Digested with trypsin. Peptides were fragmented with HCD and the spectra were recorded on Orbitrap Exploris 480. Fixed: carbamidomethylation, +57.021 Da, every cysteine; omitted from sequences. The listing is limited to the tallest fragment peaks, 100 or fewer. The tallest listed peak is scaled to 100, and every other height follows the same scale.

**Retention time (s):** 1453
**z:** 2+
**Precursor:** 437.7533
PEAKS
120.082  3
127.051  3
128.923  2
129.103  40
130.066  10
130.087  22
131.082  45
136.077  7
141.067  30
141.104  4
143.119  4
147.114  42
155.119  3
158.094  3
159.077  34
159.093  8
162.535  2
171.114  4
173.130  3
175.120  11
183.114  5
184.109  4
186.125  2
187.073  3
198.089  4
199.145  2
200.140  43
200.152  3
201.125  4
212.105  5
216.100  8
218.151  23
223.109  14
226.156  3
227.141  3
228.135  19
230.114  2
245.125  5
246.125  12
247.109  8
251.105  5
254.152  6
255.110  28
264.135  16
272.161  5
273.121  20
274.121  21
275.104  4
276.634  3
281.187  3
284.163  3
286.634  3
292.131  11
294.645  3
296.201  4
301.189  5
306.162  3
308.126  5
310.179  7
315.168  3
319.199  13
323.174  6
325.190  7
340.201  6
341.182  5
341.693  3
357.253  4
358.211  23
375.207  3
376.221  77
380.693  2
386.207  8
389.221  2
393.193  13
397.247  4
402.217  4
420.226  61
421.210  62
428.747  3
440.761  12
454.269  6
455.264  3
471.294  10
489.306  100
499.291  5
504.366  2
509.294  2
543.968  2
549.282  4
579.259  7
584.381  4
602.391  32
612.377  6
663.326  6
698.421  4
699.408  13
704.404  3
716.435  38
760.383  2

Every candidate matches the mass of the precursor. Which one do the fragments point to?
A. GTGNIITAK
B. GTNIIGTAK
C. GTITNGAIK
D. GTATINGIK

Answer B: GTNIIGTAK. b and y ions matched to peaks: 6 for A, 11 for B, 4 for C and 4 for D.

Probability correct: 99%
Fragment annotation: {"129.103": "y1-H2O", "130.087": "y1-NH3", "131.082": "a2", "141.067": "b2-H2O", "143.119": "internal-IG-CO", "147.114": "y1", "159.077": "b2", "171.114": "internal-IG", "198.089": "internal-TN-H2O", "200.140": "y2-H2O", "201.125": "y2-NH3", "212.105": "internal-GTA-H2O", "216.100": "internal-TN", "218.151": "y2", "228.135": "internal-NI", "230.114": "internal-GTA", "245.125": "a3", "254.152": "internal-IGT-H2O", "255.110": "b3-H2O", "272.161": "internal-IGT", "273.121": "b3", "301.189": "y3-H2O", "319.199": "y3", "358.211": "y4-H2O", "376.221": "y4", "386.207": "b4", "428.747": "prec-H2O^2", "471.294": "y5-H2O", "489.306": "y5", "499.291": "b5", "584.381": "y6-H2O", "602.391": "y6", "698.421": "y7-H2O", "699.408": "y7-NH3", "716.435": "y7"}